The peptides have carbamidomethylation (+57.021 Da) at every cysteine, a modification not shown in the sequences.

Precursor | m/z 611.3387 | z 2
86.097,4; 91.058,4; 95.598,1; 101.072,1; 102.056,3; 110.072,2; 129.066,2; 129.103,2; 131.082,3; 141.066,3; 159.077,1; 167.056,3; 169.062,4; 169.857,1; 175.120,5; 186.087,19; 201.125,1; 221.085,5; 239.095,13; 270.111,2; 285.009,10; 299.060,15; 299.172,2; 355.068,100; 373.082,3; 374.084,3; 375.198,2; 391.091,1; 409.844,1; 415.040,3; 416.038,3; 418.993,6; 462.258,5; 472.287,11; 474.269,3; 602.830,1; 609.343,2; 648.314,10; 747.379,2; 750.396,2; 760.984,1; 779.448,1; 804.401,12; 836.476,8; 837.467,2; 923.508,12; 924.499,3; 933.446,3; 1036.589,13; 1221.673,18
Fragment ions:
ion	m/z
y1	175.120
y4	472.287
y5	609.343
y7	779.448
y8	836.476
y9	923.508
y9^2	462.258
y10	1036.589
b2	186.087
b3	299.172
b8	750.396
b2-NH3	169.062
precursor-NH3^2	602.830
precursor	1221.673
immonium L/I	86.097
immonium Q	101.072
immonium H	110.072
Sequence: GQLSGGLHPVTR (confidence 0.99)
Molecular formula: C52H88N18O16; Error: +0.2 ppm; Explained intensity: 33%; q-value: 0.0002; Precursor neutral mass: 1220.663 Da

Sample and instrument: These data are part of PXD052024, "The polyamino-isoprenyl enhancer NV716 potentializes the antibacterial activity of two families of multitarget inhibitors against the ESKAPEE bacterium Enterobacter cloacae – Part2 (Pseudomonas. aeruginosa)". The biological source of the sample is Pseudomonas aeruginosa BWHPSA046. Cleavage enzyme: trypsin. The mass spectrometer was Q Exactive Plus. Where isotope peaks gave a fragment's charge, it was converted to its singly charged m/z.